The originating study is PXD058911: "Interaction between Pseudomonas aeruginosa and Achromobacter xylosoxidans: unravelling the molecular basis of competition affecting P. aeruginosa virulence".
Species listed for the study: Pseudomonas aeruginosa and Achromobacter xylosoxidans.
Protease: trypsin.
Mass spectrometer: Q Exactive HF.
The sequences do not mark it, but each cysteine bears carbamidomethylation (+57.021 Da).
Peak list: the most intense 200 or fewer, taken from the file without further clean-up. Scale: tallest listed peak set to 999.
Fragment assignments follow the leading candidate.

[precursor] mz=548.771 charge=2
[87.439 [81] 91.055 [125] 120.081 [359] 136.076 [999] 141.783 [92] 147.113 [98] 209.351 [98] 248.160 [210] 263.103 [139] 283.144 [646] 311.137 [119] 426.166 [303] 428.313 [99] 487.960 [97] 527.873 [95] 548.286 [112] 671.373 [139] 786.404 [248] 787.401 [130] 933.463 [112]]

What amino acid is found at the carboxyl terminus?
Lysine [K].

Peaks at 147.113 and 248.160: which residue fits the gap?
With a residue mass of 101.048, threonine (T) matches the gap of 101.047.

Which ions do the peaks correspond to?
147.113 y1 +K
248.160 y2 +T
671.373 y5 +FYI
786.404 y6 +D
933.463 y7 +F
311.137 b2 +YF
426.166 b3 +D
283.144 a2
263.103 FD internal
120.081 F immonium
136.076 Y immonium
787.401 y6 13C

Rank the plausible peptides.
{"YFDFYITK": 0.99}

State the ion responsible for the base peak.
The ion Y immonium gives the peak at m/z 136.076; it corresponds to the immonium ion of tyrosine.